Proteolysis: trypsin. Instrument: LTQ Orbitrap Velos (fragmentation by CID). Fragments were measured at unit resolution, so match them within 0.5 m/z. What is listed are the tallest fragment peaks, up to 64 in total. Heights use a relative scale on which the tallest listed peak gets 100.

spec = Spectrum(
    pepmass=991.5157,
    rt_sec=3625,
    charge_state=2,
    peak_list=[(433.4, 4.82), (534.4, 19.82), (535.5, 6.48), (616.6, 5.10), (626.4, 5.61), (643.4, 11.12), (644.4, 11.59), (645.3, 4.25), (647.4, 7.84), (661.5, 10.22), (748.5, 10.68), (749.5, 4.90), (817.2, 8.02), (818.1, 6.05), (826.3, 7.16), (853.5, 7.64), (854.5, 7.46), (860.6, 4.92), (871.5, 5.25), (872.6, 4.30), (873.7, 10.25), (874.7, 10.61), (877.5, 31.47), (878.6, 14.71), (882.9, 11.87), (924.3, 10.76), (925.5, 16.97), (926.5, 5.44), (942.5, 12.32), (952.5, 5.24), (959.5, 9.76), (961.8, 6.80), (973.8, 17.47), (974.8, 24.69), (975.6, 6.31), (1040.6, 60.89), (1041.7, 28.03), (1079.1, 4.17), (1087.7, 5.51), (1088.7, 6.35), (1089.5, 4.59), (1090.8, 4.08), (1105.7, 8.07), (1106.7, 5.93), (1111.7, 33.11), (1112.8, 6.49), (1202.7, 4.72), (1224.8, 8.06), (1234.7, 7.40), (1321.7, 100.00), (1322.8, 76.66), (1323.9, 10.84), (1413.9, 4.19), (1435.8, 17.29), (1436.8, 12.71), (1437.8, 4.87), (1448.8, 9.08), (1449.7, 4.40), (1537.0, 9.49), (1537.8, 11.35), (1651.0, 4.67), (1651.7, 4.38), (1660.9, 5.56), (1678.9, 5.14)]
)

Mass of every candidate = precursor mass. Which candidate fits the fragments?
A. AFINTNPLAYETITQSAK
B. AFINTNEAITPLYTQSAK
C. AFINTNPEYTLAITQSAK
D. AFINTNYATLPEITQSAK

It's A: AFINTNPLAYETITQSAK.

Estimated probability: 99%
Fragment ions: 1321.7 = y12; 1322.8 = y12 13C; 1040.6 = y9; 1111.7 = y10; 877.5 = y8; 1041.7 = y9 13C; 534.4 = y5; 1435.8 = y13; 925.5 = b9-17; 878.6 = y8 13C; 1436.8 = y13 13C; 942.5 = b9; 644.4 = b6-17; 643.4 = b6-18; 748.5 = y7; 873.7 = y16-18^2; 661.5 = b6; 1537.0 = y14; 1448.8 = b13; 1105.7 = b10; 1224.8 = y11; 817.2 = y15-18^2; 647.4 = y6; 853.5 = b8-18; 1234.7 = b11; 1112.8 = y10 13C; 535.5 = y5 13C; 1088.7 = b10-17; 1106.7 = b10 13C; 1660.9 = b15-17; 1087.7 = b10-18; 926.5 = b9-17 13C; 871.5 = b8; 860.6 = y8-17; 749.5 = y7 13C; 433.4 = y4; 1651.0 = y15; 1089.5 = b10-17 13C; 1449.7 = b13 13C; 645.3 = b6-17 13C